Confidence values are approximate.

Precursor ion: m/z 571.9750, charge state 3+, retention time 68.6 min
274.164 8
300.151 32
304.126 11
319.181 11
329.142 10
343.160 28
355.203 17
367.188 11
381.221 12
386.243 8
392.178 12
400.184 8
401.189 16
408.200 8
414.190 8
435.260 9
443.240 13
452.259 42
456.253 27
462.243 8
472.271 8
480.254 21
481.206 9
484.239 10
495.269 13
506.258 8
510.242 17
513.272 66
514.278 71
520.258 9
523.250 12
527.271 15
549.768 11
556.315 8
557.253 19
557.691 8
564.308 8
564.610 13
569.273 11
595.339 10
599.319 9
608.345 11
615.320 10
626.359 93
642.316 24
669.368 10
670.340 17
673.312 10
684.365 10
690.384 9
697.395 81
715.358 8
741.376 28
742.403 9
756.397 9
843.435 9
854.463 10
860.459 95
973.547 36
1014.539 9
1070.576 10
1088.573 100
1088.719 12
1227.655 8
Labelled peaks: y3 355.203, y4 456.253, y5 513.272, y7 697.395, y8 860.459, y9 973.547, b3 300.151, b6 626.359, b7 741.376, b8 854.463, b10 1088.573, y5-H2O 495.269, y8-NH3 843.435, y10-H2O 1070.576, y14-H2O++ 756.397, b6-H2O 608.345, int. NVD 329.142, int. DIN 343.160, int. DLY 392.178
Proposed peptides:
  LADINVDLYALGTHAK, probability 0.99
Theoretical neutral mass: 1712.9097 Da
Matched intensity: 54%
Bond coverage: 9 of 15
Observed mass: 1712.903 Da
Residues the ladder does not order: L1-D3, I4-V6, H14-K16

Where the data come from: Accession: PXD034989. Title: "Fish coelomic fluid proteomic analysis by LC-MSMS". The protease here was trypsin. Mass spectrometer used: timsTOF Pro.